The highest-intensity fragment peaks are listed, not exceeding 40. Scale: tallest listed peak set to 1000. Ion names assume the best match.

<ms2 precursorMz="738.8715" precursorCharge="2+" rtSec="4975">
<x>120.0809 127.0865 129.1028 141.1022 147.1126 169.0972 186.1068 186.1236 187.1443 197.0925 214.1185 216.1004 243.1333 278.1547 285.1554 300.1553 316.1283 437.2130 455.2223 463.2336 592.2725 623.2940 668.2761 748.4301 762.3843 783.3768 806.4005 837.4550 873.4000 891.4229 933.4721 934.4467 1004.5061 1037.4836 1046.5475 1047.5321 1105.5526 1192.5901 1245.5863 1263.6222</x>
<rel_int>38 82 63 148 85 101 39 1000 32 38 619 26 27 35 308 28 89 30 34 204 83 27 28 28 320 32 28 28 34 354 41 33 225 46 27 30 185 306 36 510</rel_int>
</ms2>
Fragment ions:
147.1126  y_1
278.1547  y_2
463.2336  y_4
592.2725  y_5
762.3843  y_7
891.4229  y_8
1004.5061  y_9
1105.5526  y_10
1192.5901  y_11
1263.6222  y_12
214.1185  b_2
285.1554  b_3
129.1028  y_1-H2O
437.2130  y_8-H2O^2
197.0925  b_2-NH3
455.2223  b_5-H2O
186.1236  a_2
243.1333  internal-LE
300.1553  internal-LEG
Best hit: NVASTLEGLEGQMK, probability 99%
Intensity explained: 82% | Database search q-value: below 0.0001 | Source protein: UPF0478 protein YtxG (ytxG, P40779) | Protein positions: 36-49

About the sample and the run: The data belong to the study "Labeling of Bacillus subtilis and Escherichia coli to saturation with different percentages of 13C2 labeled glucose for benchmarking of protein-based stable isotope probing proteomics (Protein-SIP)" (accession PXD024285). Organisms in this study: Escherichia coli and Bacillus subtilis subsp. subtilis 6051-HGW. Recorded for this sample: strain: ATCC 6051; material: cells; medium: Bacillus minimal medium with glucose; treatment: glucose-2-13C labeling; dose: 0% 13C2 glucose (natural abundance). Protease used: trypsin. Peptides were fragmented with HCD and the spectra were recorded on Q Exactive Plus.